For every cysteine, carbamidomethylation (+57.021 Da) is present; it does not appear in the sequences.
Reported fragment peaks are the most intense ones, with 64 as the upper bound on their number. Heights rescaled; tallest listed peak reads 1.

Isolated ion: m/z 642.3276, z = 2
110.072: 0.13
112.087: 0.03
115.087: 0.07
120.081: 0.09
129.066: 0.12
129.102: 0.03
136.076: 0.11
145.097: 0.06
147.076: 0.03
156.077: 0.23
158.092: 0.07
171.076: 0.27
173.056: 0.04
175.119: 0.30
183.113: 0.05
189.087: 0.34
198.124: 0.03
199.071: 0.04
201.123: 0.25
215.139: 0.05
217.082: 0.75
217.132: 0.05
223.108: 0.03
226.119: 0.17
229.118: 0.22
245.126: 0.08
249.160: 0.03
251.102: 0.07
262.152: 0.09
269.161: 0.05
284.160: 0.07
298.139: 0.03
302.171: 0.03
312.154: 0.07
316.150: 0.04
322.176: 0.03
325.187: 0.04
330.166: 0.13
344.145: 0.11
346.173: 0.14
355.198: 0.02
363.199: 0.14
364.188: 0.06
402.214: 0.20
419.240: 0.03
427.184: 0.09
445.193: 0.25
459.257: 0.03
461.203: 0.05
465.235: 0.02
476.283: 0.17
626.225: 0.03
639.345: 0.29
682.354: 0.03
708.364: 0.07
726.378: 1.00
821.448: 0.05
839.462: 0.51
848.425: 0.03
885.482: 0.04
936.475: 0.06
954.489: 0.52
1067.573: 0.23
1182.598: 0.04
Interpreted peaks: 175.119 -> y(1), 262.152 -> y(2), 363.199 -> y(3), 476.283 -> y(4), 639.345 -> y(5), 726.378 -> y(6), 839.462 -> y(7), 954.489 -> y(8), 1067.573 -> y(9), 1182.598 -> y(10), 217.082 -> b(2), 330.166 -> b(3), 445.193 -> b(4), 158.092 -> y(1)-NH3, 245.126 -> y(2)-NH3, 346.173 -> y(3)-NH3, 459.257 -> y(4)-NH3, 708.364 -> y(6)-H2O, 821.448 -> y(7)-H2O, 936.475 -> y(8)-H2O, 199.071 -> b(2)-H2O, 312.154 -> b(3)-H2O, 427.184 -> b(4)-H2O, 189.087 -> a(2), 302.171 -> a(3), 183.113 -> IS-H2O internal, 201.123 -> IS internal, 215.139 -> IT internal, 223.108 -> SY-CO internal, 229.118 -> DL internal, 251.102 -> SY internal, 298.139 -> DIS-H2O internal, 316.150 -> DIS internal, 344.145 -> DLD internal, 364.188 -> ISY internal, 465.235 -> SYIT internal, 112.087 -> Imm-R-NH3, 136.076 -> Imm-Y
Proposed peptide: TDLDISYITSR
Certainty: 99%
PTMs: none
Formula: C55H90N14O21
Theoretical neutral mass: 1282.6405 Da
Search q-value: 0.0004
Neutral mass: 1282.641 Da

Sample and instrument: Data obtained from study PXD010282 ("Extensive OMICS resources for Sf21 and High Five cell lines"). Organisms in this study: Spodoptera frugiperda and Trichoplusia ni. Conditions of this sample: strain: Sf21; material: cells; extract: tryptic peptides, high pH reversed-phase prefractionated; method: MaxQuant Andromeda peak list, HCD FTMS. Proteins were proteolysed with trypsin. Fragment peaks have been charge-reduced to 1+ wherever their charge could be determined.